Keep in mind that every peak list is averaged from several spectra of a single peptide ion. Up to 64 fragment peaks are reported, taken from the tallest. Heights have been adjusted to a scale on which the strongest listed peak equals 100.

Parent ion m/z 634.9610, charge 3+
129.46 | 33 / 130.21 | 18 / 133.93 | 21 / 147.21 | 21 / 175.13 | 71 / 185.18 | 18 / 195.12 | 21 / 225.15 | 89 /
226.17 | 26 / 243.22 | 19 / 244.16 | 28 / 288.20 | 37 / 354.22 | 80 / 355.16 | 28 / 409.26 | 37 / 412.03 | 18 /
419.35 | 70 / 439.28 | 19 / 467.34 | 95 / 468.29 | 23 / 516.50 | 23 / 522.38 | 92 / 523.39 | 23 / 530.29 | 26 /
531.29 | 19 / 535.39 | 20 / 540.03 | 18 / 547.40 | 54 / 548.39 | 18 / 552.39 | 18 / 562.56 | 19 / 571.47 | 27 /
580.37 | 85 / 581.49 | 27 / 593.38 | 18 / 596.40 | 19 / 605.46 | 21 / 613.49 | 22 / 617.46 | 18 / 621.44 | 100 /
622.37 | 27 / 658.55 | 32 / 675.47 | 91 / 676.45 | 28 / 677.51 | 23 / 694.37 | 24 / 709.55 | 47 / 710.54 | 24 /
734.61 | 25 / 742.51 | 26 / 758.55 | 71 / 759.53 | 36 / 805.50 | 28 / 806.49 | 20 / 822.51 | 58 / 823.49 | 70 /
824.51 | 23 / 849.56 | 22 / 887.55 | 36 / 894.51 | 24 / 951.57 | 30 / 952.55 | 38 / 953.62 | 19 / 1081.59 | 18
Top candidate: SHEILENEEM(+15.99)QQMLR
Probability: 0.99
Mods: oxidation on M10
Elemental formula: C77H127N23O29S2
Calculated monoisotopic mass: 1901.8611 Da
Matched intensity: 53%
Backbone bonds with an ion: 13 of 14
Annotated peaks:
175.13,y1
225.15,b2
288.20,y2
354.22,b3
355.16,b3 isotope
412.03,y6²⁺ or b7²⁺
419.35,y3
439.28,a4
467.34,b4
468.29,b4 isotope
547.40,y4
548.39,y4 isotope
552.39,a5
580.37,b5
581.49,b5 isotope
675.47,y5
676.45,y5 isotope
709.55,b6
710.54,b6 isotope
805.50,y6-NH3 or b7-H2O
822.51,y6
823.49,b7
824.51,b7 isotope
951.57,y7
952.55,b8
953.62,b8 isotope
1081.59,b9

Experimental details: Sample origin: Zea mays. Fragmentation was carried out by HCD. Fragments were measured at unit resolution, so match them within 0.5 m/z.